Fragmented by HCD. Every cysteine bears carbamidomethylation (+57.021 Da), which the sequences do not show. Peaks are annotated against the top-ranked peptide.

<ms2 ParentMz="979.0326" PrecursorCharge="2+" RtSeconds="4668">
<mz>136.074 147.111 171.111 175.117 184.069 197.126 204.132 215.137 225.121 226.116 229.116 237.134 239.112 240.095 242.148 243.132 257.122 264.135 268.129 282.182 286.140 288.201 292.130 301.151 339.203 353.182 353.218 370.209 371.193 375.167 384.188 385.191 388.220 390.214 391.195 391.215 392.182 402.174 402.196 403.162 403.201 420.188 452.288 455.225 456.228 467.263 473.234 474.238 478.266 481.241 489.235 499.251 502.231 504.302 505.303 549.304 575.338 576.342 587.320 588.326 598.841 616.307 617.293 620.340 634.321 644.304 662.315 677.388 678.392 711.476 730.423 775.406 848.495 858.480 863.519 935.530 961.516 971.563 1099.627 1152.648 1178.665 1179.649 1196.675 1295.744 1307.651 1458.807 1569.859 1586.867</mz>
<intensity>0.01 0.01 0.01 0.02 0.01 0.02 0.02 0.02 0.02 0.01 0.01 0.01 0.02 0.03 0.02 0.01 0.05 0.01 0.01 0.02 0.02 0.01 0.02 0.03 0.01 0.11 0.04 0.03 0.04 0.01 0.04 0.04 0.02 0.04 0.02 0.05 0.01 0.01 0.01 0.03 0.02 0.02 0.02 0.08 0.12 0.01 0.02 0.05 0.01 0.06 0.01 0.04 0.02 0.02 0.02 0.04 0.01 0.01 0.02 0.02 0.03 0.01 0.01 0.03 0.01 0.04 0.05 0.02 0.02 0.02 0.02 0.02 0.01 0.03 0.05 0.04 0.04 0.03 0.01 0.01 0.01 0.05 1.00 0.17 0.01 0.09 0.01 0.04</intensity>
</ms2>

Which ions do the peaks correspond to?
175.117 y1; 288.201 y2; 730.423 y6; 858.480 y7; 971.563 y8; 1099.627 y9; 1196.675 y10; 598.841 y10^2; 1295.744 y11; 1458.807 y12; 1586.867 y13; 243.132 b2; 371.193 b3; 499.251 b4; 662.315 b5; 1178.665 y10-H2O; 1179.649 y10-NH3; 225.121 b2-H2O; 353.182 b3-H2O; 481.241 b4-H2O; 644.304 b5-H2O; 215.137 a2; 634.321 a5; 226.116 int PQ; 264.135 int QY-CO; 292.130 int QY; 339.203 int PQL; 370.209 int LQQ; 391.195 int QYV; 420.188 int QQY; 467.263 int PQLQ; 136.074 imm(Y)

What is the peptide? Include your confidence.
ELQQYVPQLQNNTILR 99%

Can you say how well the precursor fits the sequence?
The m/z should be 979.0287 in theory, so the error is +4.0 ppm.

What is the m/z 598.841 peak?
The identity of the m/z 598.841 peak is y10^2: the last 10 residues (PQLQNNTILR), charge 2+.